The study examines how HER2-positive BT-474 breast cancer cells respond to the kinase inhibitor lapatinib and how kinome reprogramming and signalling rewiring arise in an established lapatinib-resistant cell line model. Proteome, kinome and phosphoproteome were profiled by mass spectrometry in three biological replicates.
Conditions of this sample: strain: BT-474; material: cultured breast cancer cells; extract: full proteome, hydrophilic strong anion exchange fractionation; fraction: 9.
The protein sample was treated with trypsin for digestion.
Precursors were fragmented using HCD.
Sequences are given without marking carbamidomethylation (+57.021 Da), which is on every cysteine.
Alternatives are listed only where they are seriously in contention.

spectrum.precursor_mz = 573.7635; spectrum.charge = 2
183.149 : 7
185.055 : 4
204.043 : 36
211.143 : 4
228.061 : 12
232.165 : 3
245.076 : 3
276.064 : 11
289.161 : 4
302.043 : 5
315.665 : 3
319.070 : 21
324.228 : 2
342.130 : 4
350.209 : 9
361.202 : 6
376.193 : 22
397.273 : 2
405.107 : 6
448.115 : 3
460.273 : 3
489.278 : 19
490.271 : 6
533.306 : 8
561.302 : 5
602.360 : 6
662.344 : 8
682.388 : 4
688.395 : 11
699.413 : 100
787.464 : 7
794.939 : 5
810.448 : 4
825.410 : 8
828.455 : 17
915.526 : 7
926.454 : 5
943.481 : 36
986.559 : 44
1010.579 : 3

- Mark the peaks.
  289.161	y2 +NR
376.193	y3 +S
489.278	y4 +L
602.360	y5 +I
699.413	y6 +P
350.209	y6(2+)
828.455	y7 +E
943.481	y8 +D
204.043	b1 +[Carbamyl]-C
319.070	b2 +D
448.115	b3 +E
682.388	y6-NH3
810.448	y7-H2O
926.454	y8-NH3
183.149	internal PI-CO
211.143	internal PI
245.076	internal DE
324.228	internal PIL
342.130	internal DEP

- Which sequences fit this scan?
  [Carbamyl]-CDEPILSNR (99%)